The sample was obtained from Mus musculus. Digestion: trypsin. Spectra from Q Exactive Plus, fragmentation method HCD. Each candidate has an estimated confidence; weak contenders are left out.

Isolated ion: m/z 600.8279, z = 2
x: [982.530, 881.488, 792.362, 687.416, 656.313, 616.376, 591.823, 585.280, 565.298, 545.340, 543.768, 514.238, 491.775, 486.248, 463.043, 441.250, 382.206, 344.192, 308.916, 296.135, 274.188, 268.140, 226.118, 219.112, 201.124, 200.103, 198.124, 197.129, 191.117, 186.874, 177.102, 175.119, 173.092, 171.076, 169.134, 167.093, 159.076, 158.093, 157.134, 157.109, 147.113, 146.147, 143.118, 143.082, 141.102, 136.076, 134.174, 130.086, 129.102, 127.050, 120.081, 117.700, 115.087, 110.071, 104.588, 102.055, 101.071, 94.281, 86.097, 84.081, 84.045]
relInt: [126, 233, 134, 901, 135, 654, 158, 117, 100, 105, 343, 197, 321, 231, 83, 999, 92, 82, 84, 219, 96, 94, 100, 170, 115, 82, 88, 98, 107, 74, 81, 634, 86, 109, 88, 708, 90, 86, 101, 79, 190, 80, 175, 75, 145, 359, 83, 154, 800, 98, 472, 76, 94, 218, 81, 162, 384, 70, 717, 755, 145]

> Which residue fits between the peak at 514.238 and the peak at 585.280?
The spacing comes out at 71.042. That corresponds to alanine (A), residue mass 71.037.

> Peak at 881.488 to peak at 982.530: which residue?
Here the gap is 101.042, a match for threonine (T) with its residue mass of 101.048.

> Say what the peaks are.
86.097,imm L/I
110.071,imm H
115.087,AA-CO internal
120.081,imm F
143.082,AA internal
157.109,y_1-H2O
158.093,y_1-NH3
173.092,AT internal
175.119,y_1
191.117,a_2
201.124,LS internal
219.112,b_2
268.140,TH[+57.0215]-CO internal
274.188,y_2
296.135,TH[+57.0215] internal
344.192,y_3-NH3
441.250,y_8(2+)
486.248,a_4
491.775,y_9(2+)
514.238,b_4
545.340,y_5
585.280,b_5
591.823,precursor-H2O(2+)
616.376,y_6
656.313,b_6
687.416,y_7
881.488,y_8
982.530,y_9

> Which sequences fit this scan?
FATH[+57.0215]AAALSVR
Confidence: fairly confident
Also possible: none close

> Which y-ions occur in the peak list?
y1, y2, y5, y6, y7, y8 and y9.

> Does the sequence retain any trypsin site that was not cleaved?
Missed cleavages: none.